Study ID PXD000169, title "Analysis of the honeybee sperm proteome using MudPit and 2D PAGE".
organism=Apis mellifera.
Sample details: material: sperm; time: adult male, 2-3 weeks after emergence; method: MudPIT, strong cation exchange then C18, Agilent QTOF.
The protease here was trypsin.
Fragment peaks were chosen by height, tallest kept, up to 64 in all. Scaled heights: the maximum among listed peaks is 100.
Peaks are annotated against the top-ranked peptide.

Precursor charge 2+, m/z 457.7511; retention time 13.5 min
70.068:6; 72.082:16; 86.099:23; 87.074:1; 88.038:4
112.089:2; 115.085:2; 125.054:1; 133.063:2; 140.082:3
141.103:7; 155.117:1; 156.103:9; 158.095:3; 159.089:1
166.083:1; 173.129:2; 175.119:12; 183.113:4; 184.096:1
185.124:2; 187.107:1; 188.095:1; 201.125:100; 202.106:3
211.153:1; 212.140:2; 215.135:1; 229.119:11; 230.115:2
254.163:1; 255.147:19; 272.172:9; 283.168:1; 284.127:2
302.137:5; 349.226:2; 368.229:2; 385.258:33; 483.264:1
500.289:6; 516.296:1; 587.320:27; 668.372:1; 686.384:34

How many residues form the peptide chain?
Its length is 8 residues.

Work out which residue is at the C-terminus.
R = arginine.

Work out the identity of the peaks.
175.119: y1 +R, 272.172: y2 +P, 385.258: y3 +L, 500.289: y4 +D, 587.320: y5 +S, 686.384: y6 +V, 229.119: b2 +DI, 158.095: y1-NH3, 254.163: y2-H2O, 255.147: y2-NH3, 368.229: y3-NH3, 483.264: y4-NH3, 668.372: y6-H2O, 88.038: a1, 201.125: a2, 187.107: int VS, 284.127: int VSD-H2O, 302.137: int VSD, 72.082: immonium V, 86.099: immonium L/I, 112.089: immonium R-NH3

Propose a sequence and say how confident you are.
DIVSDLPR
Match confidence: near certain, 99%
Other contenders: none